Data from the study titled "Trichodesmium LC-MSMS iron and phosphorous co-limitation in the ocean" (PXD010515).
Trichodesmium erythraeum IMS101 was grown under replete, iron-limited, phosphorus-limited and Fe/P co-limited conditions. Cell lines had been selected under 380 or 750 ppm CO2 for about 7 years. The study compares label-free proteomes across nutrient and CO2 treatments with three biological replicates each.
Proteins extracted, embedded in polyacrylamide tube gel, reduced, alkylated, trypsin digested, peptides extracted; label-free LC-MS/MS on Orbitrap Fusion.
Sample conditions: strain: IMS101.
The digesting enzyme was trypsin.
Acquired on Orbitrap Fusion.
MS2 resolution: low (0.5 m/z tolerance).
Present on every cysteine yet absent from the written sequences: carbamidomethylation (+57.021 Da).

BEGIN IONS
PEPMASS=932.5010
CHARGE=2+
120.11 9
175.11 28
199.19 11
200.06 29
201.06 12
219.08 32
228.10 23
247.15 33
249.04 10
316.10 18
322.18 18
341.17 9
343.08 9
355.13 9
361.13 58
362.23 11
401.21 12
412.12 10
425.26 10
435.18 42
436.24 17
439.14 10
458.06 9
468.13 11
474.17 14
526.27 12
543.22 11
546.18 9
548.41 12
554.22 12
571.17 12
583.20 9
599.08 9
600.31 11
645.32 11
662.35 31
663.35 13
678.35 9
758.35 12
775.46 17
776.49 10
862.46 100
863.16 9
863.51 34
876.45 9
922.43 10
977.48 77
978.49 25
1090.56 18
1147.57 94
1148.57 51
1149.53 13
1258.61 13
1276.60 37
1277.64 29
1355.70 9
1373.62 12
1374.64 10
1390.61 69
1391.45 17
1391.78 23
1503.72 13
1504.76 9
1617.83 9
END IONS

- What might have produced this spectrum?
  1. FVNLNEGLDSINILFR, 99%

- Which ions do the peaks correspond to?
  175.11: y1 +R
322.18: y2 +F
435.18: y3 +L
548.41: y4 +I
662.35: y5 +N
775.46: y6 +I
862.46: y7 +S
977.48: y8 +D
1090.56: y9 +L
1147.57: y10 +G
1276.60: y11 +E
1390.61: y12 +N
1503.72: y13 +L
1617.83: y14 +N
247.15: b2 +FV
361.13: b3 +N
474.17: b4 +L
645.32: y5-NH3
758.35: y6-NH3
1258.61: y11-H2O
1373.62: y12-NH3
343.08: b3-H2O
571.17: b5-NH3
219.08: a2
362.23: b3 iso1
436.24: y3 iso1
663.35: y5 iso1
776.49: y6 iso1
978.49: y8 iso1
1148.57: y10 iso1
1277.64: y11 iso1
1374.64: y12-NH3 iso1
1391.45: y12 iso1
1504.76: y13 iso1

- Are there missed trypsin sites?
  No missed cleavages.

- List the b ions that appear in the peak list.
  b2, b3 and b4.

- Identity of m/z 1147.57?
  The annotation at m/z 1147.57 is y10, which stands for the last 10 residues (GLDSINILFR), charge 1+.